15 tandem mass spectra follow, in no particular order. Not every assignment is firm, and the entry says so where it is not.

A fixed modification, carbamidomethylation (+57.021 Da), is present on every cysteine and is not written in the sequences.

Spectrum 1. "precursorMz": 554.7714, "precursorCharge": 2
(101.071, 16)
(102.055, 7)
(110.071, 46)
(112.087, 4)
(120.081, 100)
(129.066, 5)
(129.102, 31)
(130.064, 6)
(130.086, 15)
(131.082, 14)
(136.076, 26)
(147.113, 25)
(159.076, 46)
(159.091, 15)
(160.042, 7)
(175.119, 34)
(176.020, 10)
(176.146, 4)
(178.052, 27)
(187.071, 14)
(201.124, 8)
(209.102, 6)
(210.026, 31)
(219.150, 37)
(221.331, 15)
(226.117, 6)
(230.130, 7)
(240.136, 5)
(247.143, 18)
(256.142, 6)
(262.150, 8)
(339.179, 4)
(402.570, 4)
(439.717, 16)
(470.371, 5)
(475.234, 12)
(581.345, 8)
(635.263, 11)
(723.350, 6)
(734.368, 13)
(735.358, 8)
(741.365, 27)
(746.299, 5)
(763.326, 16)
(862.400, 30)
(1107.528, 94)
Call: FVVQNWCR - leaning, 75%; else something unlisted - doubtful, 25%
Precursor neutral mass: 1107.528 Da
Peak labels: Q immonium 101.071, R-NH3 immonium 112.087, F immonium 120.081, W immonium 159.091, y1 175.119, a2 219.150, b2 247.143, y4 635.263, y5-NH3 746.299, y5 763.326, y6 862.400

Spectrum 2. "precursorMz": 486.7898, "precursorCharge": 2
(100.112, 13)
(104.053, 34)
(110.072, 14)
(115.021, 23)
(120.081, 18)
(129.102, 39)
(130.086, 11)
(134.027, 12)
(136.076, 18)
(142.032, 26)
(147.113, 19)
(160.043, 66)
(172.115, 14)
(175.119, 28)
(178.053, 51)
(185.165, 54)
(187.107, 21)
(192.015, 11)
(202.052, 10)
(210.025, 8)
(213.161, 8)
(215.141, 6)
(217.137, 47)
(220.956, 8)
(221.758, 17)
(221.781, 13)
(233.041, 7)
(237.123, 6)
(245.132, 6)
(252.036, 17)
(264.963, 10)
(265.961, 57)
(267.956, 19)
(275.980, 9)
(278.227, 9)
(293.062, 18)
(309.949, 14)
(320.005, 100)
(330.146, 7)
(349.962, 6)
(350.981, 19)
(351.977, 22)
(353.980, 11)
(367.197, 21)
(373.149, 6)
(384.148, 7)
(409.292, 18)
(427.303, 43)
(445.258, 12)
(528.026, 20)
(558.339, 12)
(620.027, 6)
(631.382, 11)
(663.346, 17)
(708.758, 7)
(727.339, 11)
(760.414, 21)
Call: unidentified
Precursor neutral mass: 971.565 Da

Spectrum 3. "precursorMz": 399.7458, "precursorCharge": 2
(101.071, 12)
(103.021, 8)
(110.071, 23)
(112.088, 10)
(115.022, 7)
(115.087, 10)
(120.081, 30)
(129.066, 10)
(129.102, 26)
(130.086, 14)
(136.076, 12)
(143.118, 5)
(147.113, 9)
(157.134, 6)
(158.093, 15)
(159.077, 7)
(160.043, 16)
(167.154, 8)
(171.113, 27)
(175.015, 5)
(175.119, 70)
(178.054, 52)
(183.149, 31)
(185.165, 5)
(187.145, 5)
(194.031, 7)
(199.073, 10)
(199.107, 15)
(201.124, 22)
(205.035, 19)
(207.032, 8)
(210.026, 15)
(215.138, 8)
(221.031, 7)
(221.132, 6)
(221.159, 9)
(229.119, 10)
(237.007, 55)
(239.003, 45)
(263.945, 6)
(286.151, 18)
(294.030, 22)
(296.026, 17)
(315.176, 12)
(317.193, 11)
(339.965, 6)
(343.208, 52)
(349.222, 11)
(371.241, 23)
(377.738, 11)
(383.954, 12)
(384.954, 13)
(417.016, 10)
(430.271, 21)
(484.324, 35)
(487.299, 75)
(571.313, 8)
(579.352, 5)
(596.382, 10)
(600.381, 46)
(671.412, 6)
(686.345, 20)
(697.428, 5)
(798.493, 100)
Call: TPLGIAAR - fairly confident, 95%
Calculated mass: 797.4759 Da | Mass error: +1.4 ppm | Precursor neutral mass: 797.477 Da
Peak labels: R-NH3 immonium 112.088, y1-NH3 158.093, a2 171.113, y1 175.119, b2 199.107, y3 317.193, y7++ 349.222, y4 430.271, y5 487.299, y6 600.381, y7 697.428

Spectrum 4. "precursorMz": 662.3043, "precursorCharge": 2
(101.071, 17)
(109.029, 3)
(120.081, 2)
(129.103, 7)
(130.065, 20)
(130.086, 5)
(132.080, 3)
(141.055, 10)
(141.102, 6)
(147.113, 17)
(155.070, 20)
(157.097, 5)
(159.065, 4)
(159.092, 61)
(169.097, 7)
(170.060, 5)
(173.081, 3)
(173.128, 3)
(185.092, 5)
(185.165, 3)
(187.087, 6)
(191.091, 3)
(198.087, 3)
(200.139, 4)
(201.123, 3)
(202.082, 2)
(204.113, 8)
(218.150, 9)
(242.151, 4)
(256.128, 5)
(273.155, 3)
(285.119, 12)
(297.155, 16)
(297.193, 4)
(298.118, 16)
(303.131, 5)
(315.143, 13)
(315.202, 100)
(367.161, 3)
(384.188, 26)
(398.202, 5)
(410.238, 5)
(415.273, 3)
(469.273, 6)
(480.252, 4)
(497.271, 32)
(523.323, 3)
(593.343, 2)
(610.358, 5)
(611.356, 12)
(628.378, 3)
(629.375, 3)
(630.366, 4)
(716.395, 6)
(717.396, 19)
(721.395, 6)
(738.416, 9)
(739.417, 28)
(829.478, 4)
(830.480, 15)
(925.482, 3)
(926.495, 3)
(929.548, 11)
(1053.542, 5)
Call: QVITQEGCTCK - doubtful, 30%; else something unlisted - leaning, 70%
Precursor neutral mass: 1322.594 Da
Peak labels: a1 101.071, y1-H2O 129.103, y1-NH3 130.086, y1 147.113, a2 200.139

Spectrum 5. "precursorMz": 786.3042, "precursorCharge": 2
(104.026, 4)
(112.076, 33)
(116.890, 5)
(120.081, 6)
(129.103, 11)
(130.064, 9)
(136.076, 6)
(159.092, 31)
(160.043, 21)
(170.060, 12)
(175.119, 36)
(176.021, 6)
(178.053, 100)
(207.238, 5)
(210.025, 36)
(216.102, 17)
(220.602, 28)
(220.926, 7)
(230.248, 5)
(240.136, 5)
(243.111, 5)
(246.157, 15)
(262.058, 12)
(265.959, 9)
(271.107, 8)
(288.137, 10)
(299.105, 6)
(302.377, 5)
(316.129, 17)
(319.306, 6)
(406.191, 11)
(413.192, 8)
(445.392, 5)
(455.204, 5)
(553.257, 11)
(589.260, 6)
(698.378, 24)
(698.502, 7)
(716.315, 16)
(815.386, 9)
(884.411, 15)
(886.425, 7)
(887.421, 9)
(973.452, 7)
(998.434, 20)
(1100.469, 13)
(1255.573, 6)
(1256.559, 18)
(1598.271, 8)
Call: no reliable match
Precursor neutral mass: 1570.594 Da

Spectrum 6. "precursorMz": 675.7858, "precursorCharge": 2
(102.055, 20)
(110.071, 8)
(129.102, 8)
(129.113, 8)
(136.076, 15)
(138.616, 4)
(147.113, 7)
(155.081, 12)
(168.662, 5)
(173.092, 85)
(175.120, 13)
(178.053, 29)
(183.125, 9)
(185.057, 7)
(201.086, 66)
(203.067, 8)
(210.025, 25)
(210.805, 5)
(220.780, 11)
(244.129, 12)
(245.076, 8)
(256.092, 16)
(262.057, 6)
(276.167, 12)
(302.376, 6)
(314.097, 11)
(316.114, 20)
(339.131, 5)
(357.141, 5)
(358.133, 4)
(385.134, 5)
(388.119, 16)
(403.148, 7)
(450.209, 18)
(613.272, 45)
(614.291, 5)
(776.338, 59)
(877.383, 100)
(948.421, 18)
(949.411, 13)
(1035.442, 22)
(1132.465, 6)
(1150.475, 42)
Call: AEDTATYYCTR - tentative, 45%; else something unlisted - tentative, 55%
Precursor neutral mass: 1349.557 Da
Peak labels: E immonium 102.055, R immonium 129.113, Y immonium 136.076, a2 173.092, y1 175.120, b2 201.086, y2 276.167, b3 316.114, y8 1035.442, y9-H2O 1132.465, y9 1150.475

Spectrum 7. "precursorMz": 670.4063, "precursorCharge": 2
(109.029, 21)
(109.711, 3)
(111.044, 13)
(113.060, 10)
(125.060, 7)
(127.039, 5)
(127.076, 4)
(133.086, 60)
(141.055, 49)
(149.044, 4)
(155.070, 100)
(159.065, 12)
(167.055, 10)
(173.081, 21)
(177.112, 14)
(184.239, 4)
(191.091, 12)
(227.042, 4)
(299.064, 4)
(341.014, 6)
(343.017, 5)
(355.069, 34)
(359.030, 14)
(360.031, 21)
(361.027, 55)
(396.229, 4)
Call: no peptide assigned
Precursor neutral mass: 1338.798 Da

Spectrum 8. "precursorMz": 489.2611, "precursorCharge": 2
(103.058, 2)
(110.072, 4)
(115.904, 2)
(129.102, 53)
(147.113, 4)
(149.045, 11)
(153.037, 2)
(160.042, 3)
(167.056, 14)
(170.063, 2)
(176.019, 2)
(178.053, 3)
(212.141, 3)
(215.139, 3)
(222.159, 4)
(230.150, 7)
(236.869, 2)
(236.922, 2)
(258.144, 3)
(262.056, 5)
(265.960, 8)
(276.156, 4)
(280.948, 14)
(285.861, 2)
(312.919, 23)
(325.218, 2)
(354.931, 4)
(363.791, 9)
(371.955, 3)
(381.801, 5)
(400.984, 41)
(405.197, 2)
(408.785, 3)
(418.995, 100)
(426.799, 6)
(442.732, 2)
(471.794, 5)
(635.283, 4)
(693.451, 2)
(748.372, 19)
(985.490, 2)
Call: TKLTEEEK - fairly confident, 85%; else something unlisted - doubtful, 15%
Calculated mass: 976.5077 Da | Mass error: -0.0 ppm | Precursor neutral mass: 976.508 Da
Peak labels: y1-H2O 129.102, y1 147.113, b2-H2O 212.141, b2 230.150, y2-H2O 258.144, y2 276.156, y3 405.197, y5 635.283, y6 748.372

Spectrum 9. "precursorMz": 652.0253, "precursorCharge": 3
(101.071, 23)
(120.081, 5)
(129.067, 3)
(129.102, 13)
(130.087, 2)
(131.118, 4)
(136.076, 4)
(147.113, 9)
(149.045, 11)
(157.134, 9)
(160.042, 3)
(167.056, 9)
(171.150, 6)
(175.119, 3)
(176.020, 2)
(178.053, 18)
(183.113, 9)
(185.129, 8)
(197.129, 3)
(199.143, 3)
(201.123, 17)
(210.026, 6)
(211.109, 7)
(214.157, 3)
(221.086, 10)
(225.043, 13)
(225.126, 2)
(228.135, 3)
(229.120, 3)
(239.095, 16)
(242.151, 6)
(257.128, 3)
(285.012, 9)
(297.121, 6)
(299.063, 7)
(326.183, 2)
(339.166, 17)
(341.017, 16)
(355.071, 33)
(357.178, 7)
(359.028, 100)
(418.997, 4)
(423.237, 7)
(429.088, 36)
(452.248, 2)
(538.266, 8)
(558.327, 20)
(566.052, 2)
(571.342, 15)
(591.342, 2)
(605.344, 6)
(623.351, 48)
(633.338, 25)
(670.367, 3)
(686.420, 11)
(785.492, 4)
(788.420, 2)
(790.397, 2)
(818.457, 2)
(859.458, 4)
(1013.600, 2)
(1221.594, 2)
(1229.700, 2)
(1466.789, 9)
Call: no peptide assigned
Precursor neutral mass: 1953.054 Da

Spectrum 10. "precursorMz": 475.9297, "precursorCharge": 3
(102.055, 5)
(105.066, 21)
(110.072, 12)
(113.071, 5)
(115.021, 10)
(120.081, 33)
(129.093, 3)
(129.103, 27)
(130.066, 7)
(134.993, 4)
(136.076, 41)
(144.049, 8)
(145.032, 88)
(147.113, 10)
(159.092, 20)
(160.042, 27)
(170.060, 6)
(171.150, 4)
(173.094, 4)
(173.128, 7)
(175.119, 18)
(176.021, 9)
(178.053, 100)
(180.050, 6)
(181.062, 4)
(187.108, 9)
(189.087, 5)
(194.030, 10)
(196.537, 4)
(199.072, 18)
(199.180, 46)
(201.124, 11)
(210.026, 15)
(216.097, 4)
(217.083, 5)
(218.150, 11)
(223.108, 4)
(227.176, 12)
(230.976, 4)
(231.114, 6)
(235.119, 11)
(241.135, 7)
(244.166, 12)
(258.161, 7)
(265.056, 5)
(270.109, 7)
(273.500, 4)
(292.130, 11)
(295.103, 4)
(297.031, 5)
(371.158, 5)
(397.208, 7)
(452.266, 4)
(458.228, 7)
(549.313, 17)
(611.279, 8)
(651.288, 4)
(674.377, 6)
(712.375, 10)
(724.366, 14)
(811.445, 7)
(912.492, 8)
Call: LLDTATVYPHAPK - confident, 99%
Calculated mass: 1424.7664 Da | Mass error: +0.6 ppm | Precursor neutral mass: 1424.767 Da
Peak labels: H immonium 110.072, y1-H2O 129.103, Y immonium 136.076, y1 147.113, a2 199.180, b2 227.176, y2 244.166, y4 452.266, y5 549.313, y6 712.375, y7 811.445, y8 912.492

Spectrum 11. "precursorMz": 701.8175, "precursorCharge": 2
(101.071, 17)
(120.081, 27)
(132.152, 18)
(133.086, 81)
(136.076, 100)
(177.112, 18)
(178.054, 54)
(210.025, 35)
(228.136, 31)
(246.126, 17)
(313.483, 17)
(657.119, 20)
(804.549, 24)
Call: none found
Precursor neutral mass: 1401.620 Da

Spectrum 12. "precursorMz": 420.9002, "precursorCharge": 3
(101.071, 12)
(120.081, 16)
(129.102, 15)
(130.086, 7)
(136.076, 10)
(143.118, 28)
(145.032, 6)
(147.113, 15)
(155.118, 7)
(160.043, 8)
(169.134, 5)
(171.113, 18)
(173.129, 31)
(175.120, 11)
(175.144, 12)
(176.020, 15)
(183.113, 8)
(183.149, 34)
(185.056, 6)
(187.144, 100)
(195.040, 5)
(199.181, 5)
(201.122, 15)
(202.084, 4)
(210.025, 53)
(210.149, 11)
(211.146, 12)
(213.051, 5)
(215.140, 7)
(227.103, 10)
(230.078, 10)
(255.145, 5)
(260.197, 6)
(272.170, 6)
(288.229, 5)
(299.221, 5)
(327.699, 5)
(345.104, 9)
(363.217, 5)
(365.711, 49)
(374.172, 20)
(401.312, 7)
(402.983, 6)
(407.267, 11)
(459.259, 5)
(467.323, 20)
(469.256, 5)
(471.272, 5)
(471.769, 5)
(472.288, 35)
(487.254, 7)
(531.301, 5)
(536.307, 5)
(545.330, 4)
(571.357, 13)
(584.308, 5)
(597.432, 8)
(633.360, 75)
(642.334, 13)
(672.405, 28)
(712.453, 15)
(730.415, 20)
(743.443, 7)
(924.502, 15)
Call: unknown
Precursor neutral mass: 1259.679 Da

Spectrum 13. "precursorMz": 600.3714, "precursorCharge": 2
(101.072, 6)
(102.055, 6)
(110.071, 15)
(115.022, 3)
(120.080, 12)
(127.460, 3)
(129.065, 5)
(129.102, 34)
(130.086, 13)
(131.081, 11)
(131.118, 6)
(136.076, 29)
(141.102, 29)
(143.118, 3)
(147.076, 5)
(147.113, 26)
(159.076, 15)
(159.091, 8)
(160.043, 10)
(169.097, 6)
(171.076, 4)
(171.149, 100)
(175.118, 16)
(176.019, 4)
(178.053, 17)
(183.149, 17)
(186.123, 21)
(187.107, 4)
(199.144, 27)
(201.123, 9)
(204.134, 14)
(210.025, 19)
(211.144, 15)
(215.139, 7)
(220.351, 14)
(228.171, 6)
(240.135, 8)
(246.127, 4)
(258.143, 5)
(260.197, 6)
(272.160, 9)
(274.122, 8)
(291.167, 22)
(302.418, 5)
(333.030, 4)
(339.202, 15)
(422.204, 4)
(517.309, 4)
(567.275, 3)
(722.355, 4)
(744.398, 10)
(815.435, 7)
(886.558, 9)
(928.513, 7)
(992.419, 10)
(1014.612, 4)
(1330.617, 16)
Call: unknown
Precursor neutral mass: 1198.728 Da

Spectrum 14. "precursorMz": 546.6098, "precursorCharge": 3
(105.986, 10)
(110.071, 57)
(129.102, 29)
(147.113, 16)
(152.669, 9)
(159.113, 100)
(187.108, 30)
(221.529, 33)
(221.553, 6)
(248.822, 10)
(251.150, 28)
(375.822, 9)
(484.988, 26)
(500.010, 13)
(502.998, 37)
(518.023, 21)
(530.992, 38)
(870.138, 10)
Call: unknown
Precursor neutral mass: 1636.808 Da

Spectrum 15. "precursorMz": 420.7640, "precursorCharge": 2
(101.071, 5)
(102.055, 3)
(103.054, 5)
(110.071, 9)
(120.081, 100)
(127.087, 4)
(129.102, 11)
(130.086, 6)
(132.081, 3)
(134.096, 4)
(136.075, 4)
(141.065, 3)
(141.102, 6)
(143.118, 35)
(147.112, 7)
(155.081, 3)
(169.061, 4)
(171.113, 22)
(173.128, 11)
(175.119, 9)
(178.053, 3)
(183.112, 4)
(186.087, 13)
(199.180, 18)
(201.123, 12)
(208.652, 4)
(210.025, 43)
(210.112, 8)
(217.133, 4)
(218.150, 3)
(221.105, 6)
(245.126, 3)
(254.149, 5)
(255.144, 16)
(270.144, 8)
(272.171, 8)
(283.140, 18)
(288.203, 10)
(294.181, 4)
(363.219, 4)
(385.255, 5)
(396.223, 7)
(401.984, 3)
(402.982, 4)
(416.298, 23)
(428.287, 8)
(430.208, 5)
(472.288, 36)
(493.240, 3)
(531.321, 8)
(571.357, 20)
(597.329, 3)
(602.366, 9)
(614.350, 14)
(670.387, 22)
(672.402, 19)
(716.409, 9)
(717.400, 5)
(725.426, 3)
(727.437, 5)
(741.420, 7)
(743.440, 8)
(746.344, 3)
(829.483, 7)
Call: LLDAPLAK - fairly confident, 85%; else something unlisted - doubtful, 15%
Calculated mass: 839.5117 Da | Mass error: +2.1 ppm | Precursor neutral mass: 839.513 Da
Peak labels: y1-H2O 129.102, y1-NH3 130.086, y1 147.112, a2 199.180, y2-NH3 201.123, y2 218.150, y4 428.287, y6-NH3 597.329, y6 614.350, y7 727.437

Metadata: Peptides were produced with trypsin as the protease. Instrument for these spectra: Orbitrap Fusion. Multiply charged fragments may be listed at their singly charged m/z, since the data were charge-deconvoluted.